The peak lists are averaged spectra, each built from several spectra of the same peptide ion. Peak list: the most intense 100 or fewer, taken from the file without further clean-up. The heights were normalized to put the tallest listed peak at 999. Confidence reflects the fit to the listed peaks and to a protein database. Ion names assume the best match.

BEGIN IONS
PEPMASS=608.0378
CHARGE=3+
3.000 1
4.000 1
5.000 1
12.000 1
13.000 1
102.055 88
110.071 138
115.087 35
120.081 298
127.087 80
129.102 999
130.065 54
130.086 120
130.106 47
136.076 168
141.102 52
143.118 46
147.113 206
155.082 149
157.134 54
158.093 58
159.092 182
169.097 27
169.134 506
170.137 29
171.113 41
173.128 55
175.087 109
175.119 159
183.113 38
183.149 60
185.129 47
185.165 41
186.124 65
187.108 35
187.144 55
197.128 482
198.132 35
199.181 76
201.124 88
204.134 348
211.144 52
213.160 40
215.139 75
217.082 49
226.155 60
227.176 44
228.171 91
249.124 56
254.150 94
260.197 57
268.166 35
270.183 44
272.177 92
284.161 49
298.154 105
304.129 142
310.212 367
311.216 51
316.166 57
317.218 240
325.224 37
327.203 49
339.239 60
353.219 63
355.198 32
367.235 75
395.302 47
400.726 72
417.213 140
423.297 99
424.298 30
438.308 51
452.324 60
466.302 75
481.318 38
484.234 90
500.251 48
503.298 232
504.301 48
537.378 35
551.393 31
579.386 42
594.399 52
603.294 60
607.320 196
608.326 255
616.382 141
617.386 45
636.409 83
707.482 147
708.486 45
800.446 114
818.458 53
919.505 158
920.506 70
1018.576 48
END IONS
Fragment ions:
m/z 147.113: y1 +K
m/z 204.134: y2 +G
m/z 317.218: y3 +L
m/z 503.298: y4 +W
m/z 616.382: y5 +L
m/z 818.458: y6 +W(ox)
m/z 919.505: y7 +T
m/z 1018.576: y8 +V
m/z 228.171: b2 +VK
m/z 325.224: b3 +P
m/z 537.378: b5 +VL
m/z 707.482: b7 +LG
m/z 129.102: y1-H2O
m/z 130.086: y1-NH3
m/z 186.124: y2-H2O
m/z 187.108: y2-NH3
m/z 211.144: b2-NH3
m/z 254.150: int. GPV
m/z 268.166: int. LGP
m/z 310.212: int. PVL
m/z 355.198: int. GPVT
m/z 367.235: int. LGPV
m/z 417.213: int. TW(ox)L
m/z 423.297: int. PVLL
m/z 438.308: int. KPVL
m/z 500.251: int. PVTW(ox)
m/z 603.294: int. TW(ox)LW
m/z 159.092: imm. W
m/z 130.106: y1-H2O 13C
m/z 311.216: int. PVL 13C
m/z 424.298: int. PVLL 13C
m/z 504.301: y4 13C
m/z 617.386: y5 13C
m/z 708.486: b7 13C
m/z 920.506: y7 13C
Possible sequences:
  VKPVLLGPVTW(ox)LWLGK: 99%
Chemical formula: C91H144N20O19
Matched intensity: 46%
Bond coverage: 12 of 15
Protein: 5-methyltetrahydropteroyltriglutamate--homocysteine methyltransferase (metE, P25665)
Protein positions: 157-172
Protein's organism: Escherichia coli
Stretches of unproven order: V1-K2, V4-L5, L6-G7

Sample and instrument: The sample under study is from Escherichia coli. Precursor fragmentation: HCD.